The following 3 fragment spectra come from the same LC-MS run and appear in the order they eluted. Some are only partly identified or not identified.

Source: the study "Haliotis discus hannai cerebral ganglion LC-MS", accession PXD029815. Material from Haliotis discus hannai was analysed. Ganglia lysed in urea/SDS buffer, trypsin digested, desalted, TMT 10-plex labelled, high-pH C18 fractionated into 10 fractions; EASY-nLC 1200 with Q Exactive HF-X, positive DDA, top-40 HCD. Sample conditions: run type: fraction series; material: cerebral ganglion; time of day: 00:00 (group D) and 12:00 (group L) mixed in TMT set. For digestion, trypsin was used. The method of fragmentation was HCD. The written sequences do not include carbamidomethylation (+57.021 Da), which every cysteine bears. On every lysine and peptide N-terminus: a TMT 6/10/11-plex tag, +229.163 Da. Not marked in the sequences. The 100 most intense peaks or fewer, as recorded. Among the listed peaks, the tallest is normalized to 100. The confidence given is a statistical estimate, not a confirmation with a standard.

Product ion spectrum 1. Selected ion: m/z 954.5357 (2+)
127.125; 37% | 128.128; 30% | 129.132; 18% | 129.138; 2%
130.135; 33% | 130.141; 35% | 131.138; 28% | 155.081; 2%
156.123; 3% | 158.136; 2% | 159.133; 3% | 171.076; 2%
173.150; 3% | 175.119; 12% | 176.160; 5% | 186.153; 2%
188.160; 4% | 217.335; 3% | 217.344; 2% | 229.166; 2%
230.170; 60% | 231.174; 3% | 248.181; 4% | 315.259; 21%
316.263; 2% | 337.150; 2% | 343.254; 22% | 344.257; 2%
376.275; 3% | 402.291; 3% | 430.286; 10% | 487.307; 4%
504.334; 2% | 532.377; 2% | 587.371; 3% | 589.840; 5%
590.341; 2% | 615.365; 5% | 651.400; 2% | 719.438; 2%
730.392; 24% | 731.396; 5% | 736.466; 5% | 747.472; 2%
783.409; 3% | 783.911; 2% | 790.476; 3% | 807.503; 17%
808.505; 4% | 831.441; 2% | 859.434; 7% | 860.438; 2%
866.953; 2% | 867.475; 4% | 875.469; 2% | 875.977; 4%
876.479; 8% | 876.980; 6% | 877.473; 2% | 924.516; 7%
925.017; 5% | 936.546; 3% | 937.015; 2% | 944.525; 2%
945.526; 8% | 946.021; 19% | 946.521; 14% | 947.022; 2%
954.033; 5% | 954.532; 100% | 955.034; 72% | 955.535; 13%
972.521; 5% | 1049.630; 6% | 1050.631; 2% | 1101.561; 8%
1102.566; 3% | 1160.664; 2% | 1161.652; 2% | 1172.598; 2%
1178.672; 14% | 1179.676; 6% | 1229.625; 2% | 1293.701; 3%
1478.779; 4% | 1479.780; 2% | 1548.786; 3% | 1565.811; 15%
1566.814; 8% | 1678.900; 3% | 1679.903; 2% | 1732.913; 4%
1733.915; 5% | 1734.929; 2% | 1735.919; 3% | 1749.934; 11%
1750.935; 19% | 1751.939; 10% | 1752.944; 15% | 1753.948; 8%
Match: MVN(deam)HFIEQFKR
ID confidence: 0.15
Alternatives: MVN(deam)HFIQEFKR, 0.15; anything else, 0.70
These differ by one swap of neighbours.
Measured neutral mass: 1907.057 Da
Ions assigned under the best match: precursor 2+ at 954.532, precursor 2+ isotope at 955.034, intact tag at 230.170, reporter at 127.125, reporter at 130.141, reporter at 130.135, reporter at 128.128, reporter at 131.138, precursor-NH3 2+ at 946.021, reporter at 129.132, y4 at 807.503, precursor-NH3 2+ isotope at 946.521, precursor 2+ 2nd isotope at 955.535, y1 at 175.119, b7 at 1101.561, precursor-H2O 2+ at 945.526, b5 at 859.434, y6 at 1049.630, b6 at 972.521, y4 isotope at 808.505, b10 2+ at 867.475, y5 at 936.546, intact tag isotope at 231.174, y4-NH3 at 790.476, b7 isotope at 1102.566, y6 isotope at 1050.631, b5 isotope at 860.438, precursor-NH3 2+ 2nd isotope at 947.022, y2 at 532.377, a5 at 831.441, b8 at 1229.625, a6 at 944.525, reporter at 129.138

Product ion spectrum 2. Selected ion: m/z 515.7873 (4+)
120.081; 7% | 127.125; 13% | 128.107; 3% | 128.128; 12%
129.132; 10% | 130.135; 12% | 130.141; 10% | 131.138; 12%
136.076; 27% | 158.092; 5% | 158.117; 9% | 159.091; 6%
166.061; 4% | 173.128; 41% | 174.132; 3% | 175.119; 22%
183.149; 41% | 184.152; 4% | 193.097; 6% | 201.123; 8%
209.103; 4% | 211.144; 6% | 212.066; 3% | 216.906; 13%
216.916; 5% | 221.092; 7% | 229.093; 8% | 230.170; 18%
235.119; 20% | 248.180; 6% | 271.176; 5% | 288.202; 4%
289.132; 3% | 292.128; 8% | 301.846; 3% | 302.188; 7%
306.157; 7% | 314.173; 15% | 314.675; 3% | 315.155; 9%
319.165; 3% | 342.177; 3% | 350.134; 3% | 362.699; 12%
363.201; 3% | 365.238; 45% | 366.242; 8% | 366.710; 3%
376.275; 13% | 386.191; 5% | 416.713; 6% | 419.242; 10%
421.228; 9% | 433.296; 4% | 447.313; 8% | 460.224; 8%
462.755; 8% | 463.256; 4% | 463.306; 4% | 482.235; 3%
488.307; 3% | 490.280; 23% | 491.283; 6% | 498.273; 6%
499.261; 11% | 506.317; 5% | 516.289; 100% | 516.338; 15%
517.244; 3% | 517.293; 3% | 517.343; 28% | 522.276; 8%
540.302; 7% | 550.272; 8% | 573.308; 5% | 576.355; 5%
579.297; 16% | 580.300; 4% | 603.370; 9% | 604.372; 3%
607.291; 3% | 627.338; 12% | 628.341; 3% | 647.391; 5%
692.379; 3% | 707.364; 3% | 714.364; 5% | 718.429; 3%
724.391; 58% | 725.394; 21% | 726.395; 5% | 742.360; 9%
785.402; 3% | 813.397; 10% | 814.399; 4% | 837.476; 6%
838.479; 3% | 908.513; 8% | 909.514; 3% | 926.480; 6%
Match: TVPIYEGYALPHAIMR
ID confidence: 0.99
Molecular formula: C93[13C]4H151N22[15N]O24S
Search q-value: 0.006
Measured neutral mass: 2059.120 Da
Specificity: one end was not made by the enzyme
Ions assigned: y6 at 724.391, imm(Y) at 136.076, y4 at 490.280, y1 at 175.119, y6 isotope at 725.394, intact tag at 230.170, y5 2+ at 314.173, reporter at 127.125, reporter at 130.135, y6 2+ at 362.699, reporter at 131.138, y5 at 627.338, reporter at 128.128, reporter at 129.132, y3 at 419.242, reporter at 130.141, internal-GYA at 292.128, y8 at 908.513, y2 at 306.157, y4 isotope at 491.283, y7 at 837.476, y6 2nd isotope at 726.395, y1-NH3 at 158.092, y5 2+ isotope at 314.675, y6-NH3 at 707.364, y5 isotope at 628.341, y6 2+ isotope at 363.201, y2-NH3 at 289.132, y7 isotope at 838.479, y8 isotope at 909.514, internal-YEG at 350.134

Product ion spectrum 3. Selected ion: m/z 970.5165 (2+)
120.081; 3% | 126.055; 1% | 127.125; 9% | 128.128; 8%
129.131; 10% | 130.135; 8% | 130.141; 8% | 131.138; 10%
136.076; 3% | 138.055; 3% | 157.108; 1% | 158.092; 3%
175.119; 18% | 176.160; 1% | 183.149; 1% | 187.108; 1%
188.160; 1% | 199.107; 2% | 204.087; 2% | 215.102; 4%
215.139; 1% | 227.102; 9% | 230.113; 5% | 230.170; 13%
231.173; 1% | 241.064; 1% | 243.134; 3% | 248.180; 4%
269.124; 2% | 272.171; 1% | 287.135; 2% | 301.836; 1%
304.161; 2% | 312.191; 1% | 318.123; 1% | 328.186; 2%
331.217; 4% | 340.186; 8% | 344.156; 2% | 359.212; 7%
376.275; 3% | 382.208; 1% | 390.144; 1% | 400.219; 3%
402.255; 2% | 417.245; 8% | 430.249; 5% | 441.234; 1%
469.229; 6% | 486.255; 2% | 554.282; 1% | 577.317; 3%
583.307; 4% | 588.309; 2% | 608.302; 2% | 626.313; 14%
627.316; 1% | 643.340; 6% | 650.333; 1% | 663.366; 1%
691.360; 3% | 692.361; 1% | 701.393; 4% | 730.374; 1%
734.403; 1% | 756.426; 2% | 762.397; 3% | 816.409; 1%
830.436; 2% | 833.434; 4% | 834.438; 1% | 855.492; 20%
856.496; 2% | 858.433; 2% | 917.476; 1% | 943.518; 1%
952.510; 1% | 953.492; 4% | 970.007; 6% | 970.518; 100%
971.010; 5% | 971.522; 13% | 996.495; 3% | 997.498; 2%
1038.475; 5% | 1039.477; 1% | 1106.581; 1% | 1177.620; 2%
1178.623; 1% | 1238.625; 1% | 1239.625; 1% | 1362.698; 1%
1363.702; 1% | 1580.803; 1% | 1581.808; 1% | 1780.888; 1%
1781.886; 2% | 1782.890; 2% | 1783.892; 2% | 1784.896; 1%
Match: EAFNAAYLELGGLGER selected as M+1
ID confidence: 0.99
Molecular formula: C84[13C]4H136N21[15N]O27
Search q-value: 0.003
Measured neutral mass: 1939.018 Da (M+1 peak)
Ions assigned: y1 at 175.119, intact tag at 230.170, reporter at 131.138, reporter at 129.131, reporter at 127.125, reporter at 130.135, reporter at 128.128, reporter at 130.141, b1 at 359.212, precursor 2+ at 970.007, b2 at 430.249, b6 at 833.434, a1 at 331.217, y7 at 701.393, b4 at 691.360, imm(F) at 120.081, b7 at 996.495, b5 at 762.397, imm(Y) at 136.076, y1-NH3 at 158.092, b3 at 577.317, a2 at 402.255, y8 at 830.436, y2 at 304.161, y11 at 1177.620, y2-NH3 at 287.135, y3-NH3 at 344.156, y6 at 588.309, b7 isotope at 997.498, b6-NH3 at 816.409, b6 isotope at 834.438, b9 at 1238.625, y15 isotope at 1581.808, y9 at 943.518, a5 at 734.403, y10 at 1106.581, y13 at 1362.698, b4 isotope at 692.361, y11 isotope at 1178.623, y15 at 1580.803, y13 isotope at 1363.702, y1-H2O at 157.108, b9 isotope at 1239.625, a4 at 663.366, intact tag isotope at 231.173